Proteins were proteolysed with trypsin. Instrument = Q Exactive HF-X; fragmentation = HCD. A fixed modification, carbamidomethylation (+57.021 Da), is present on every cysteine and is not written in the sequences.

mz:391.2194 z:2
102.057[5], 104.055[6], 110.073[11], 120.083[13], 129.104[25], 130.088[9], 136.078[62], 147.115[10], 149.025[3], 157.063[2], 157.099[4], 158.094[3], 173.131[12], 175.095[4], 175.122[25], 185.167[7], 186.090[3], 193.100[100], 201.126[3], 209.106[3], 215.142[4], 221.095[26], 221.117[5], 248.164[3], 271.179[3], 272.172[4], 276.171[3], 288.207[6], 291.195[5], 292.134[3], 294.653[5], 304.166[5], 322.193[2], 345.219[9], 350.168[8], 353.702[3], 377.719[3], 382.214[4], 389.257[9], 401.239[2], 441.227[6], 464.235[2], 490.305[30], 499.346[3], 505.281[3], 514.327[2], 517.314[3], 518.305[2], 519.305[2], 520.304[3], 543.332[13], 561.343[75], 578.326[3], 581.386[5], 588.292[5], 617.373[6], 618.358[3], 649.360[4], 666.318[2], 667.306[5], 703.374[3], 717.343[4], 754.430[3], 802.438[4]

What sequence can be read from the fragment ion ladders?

Since the precursor at m/z 391.2194 has charge 2+, its neutral mass is 780.424 Da.

y series, reading in from the C-terminus, initial value water plus a proton (19.018):
y1 175.122: +156.104 = R
y2 276.171: +101.049 = T
y3 389.257: +113.086 = L/I
y4 490.305: +101.048 = T
y5 561.343: +71.038 = A
Delta (MH+ - last y): 220.09 = possibly G + Y

b-ion ladder, read starting at the N-terminus, from a single proton (1.007):
b2 221.095: +220.088 = possibly G + Y
b3 292.134: +71.039 = A

These steps get as far as [gap 220.088]ATLTR, leaving the gaps open. Leu and Ile weigh the same, so both are written L.

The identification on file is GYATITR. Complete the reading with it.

220.088: GY, 220.085 by calculation
Peptide mass: 780.413 Da (calculated).

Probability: 0.95
Fragment ions: 193.100: a2 | 561.343: y5 | 136.078: imm Y | 490.305: y4 | 221.095: b2 | 175.122: y1 | 543.332: y5-H2O | 389.257: y3 | 382.214: precursor-H2O(2+) | 272.172: y5-H2O(2+) | 215.142: internal TI | 276.171: y2 | 158.094: y1-NH3 | 353.702: y6-H2O(2+) | 292.134: b3